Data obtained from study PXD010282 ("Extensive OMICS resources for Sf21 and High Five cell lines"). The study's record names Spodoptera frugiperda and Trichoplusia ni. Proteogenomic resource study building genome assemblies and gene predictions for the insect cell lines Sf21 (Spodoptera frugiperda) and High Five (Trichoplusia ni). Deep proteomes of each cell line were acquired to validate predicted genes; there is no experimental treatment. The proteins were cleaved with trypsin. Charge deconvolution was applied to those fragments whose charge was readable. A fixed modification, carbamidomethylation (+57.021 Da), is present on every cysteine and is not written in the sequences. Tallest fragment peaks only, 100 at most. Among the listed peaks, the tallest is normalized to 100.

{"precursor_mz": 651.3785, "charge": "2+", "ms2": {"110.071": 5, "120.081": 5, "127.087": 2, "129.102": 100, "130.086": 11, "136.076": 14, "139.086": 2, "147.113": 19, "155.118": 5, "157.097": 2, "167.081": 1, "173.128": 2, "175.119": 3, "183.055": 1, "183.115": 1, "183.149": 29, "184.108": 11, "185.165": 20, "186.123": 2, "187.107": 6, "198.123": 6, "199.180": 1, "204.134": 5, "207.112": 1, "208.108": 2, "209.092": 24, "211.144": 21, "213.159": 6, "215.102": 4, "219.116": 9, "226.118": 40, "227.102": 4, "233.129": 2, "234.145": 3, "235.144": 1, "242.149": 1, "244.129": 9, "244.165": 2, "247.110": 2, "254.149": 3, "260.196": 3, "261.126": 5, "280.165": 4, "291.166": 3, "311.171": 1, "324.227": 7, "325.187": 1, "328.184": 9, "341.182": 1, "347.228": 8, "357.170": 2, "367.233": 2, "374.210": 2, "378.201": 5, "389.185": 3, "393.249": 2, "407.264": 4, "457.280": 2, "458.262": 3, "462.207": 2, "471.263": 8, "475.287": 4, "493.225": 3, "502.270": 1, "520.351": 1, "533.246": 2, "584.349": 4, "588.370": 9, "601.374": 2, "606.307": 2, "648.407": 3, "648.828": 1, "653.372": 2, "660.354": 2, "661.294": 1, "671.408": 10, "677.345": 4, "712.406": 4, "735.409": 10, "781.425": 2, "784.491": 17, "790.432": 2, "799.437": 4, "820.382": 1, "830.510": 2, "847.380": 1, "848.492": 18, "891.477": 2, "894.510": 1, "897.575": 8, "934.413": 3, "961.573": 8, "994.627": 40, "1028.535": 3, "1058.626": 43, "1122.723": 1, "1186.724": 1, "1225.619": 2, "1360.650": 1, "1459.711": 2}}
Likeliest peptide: DKPLLM[Oxidation]LQSIK
Assignment confidence: firm
Mods: oxidation on M6
Chemical formula: C58H104N14O17S
Calculated mass: 1300.7425 Da
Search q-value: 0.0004
Neutral mass: 1300.742 Da
Ions assigned: 129.102 is y_1-18, 130.086 is y_1-17, 147.113 is y_1, 226.118 is b_2-18, 227.102 is b_2-17, 244.129 is b_2, 260.196 is y_2, 324.227 is internal PLL, 341.182 is b_3, 347.228 is y_3, 374.210 is internal LLM[Oxidation], 389.185 is internal M[Oxidation]LQ, 457.280 is y_4-18, 458.262 is y_4-17, 471.263 is internal PLLM[Oxidation], 475.287 is y_4, 502.270 is internal LM[Oxidation]LQ, 584.349 is internal PLLM[Oxidation]L, 588.370 is y_5, 671.408 is y_6-64, 712.406 is internal PLLM[Oxidation]LQ, 735.409 is y_6, 784.491 is y_7-64, 848.492 is y_7, 897.575 is y_8-64, 961.573 is y_8, 994.627 is y_9-64, 1058.626 is y_9, 1122.723 is y_10-64, 1186.724 is y_10